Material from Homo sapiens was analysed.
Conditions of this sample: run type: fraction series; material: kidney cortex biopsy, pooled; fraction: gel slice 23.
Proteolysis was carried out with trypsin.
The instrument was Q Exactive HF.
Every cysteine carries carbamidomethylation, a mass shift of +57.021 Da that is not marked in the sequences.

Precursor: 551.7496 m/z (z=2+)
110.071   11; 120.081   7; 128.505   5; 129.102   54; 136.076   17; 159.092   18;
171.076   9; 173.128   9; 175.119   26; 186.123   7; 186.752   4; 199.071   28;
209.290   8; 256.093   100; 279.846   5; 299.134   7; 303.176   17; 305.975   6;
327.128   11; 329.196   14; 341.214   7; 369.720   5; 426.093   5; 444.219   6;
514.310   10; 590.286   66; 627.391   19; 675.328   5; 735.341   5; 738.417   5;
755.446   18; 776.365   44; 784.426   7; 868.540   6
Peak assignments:
y1: 175.119
y2: 303.176
y5: 590.286
y6: 776.365
b2: 199.071
b3: 256.093
b4: 327.128
a2: 171.076
a4: 299.134
imm W: 159.092
Assignment: [Delta:H(2)C(2)]-DGGAWGTEQR
Match probability: 85%
Alternatives: something unlisted, 15%
Modified residues: an acetaldehyde adduct on the N-terminus | Monoisotopic mass: 1101.4839 Da | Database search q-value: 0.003 | From protein: Galectin-1 (LGALS1, P09382)